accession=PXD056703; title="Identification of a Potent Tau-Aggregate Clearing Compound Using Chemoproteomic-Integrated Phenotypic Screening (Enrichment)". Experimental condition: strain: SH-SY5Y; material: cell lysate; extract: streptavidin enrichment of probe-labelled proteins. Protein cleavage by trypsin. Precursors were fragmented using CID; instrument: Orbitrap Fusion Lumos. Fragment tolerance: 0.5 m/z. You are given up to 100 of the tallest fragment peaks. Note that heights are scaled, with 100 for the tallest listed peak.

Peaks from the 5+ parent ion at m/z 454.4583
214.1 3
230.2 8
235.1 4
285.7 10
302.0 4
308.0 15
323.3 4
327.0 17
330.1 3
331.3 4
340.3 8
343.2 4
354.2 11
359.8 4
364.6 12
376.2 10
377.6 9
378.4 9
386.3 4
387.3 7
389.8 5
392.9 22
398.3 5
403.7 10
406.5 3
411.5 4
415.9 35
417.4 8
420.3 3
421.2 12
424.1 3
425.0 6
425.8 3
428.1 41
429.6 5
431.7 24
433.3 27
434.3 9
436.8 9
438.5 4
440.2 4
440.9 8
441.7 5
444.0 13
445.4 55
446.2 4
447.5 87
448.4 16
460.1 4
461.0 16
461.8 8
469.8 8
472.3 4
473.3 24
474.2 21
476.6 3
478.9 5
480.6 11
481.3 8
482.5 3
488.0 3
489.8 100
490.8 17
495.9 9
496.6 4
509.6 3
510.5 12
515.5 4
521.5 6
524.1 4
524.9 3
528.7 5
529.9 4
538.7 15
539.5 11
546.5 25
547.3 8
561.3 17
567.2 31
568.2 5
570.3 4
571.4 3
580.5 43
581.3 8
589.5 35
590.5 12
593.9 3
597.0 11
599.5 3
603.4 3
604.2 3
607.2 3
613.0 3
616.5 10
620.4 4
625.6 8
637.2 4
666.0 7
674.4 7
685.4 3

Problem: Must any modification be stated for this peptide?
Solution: Yes. Modification(s): a TMT 6/10/11-plex tag on K2 and a TMT 6/10/11-plex tag on K17.

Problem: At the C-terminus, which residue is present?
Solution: That is lysine (K).

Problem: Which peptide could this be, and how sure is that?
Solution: DK[+229.1629]PHVNVGTIGHVDHGK[+229.1629]
Posterior probability: 99%

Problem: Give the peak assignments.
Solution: 376.2 (y1 +K[+229.1629]) | 433.3 (y2 +G) | 685.4 (y4 +DH) | 546.5 (y8++) | 597.0 (y9++ +T) | 625.6 (y10++ +G) | 473.3 (b2 +DK[+229.1629]) | 403.7 (b5++ +PHV) | 510.5 (b7++ +NV) | 538.7 (b8++ +G) | 589.5 (b9++ +T) | 580.5 (b9-H2O++) | 445.4 (a2) | 285.7 (b3++ or y3++) | 567.2 (y14+++ or b14+++) | 434.3 (y2 iso1)

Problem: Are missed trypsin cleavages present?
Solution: Zero.

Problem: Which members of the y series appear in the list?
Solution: y1, y2, y4, y8, y9 and y10.

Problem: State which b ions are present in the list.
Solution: b2, b5, b7, b8 and b9.